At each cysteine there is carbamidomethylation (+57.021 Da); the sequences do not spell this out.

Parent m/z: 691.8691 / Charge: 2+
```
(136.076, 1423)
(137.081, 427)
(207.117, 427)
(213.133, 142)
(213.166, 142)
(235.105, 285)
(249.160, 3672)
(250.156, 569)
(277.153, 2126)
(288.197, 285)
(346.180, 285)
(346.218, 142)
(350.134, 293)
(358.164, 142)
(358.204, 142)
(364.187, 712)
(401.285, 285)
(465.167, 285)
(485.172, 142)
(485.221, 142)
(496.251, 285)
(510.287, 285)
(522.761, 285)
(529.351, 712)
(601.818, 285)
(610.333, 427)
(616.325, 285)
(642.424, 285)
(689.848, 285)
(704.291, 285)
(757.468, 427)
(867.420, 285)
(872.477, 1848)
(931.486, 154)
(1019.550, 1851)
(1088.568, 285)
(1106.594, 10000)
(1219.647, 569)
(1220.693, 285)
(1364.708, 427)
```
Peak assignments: y3 = 401.285; y4 = 529.351; y5 = 642.424; y6 = 757.468; y7 = 872.477; y8 = 1019.550; y8(2+) = 510.287; y9 = 1106.594; y10 = 1219.647; y10(2+) = 610.333; b2 = 277.153; b3 = 364.187; y9-18 = 1088.568; y10-17(2+) = 601.818; b3-18 = 346.180; a2 = 249.160; int SF = 235.105; int SFD = 350.134; imm Y = 136.076; imm Y iso1 = 137.081
Proposed peptide: YLSFDDLQLLR 99%
Calculated monoisotopic mass: 1381.7242 Da | Bonds covered: 8 of 10 | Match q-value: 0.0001 | Measured neutral mass: 1381.724 Da

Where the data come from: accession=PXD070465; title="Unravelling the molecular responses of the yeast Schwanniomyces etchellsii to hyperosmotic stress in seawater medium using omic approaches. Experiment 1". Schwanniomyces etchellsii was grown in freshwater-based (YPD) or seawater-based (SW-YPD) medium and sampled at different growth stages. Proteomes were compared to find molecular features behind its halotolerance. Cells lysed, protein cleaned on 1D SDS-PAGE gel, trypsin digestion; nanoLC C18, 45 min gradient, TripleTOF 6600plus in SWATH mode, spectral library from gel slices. Conditions of this sample: organism: Schwanniomyces etchellsii; strain: CECT 11406; material: yeast cells. Digestion enzyme: trypsin. The mass spectrometer was TripleTOF 6600+.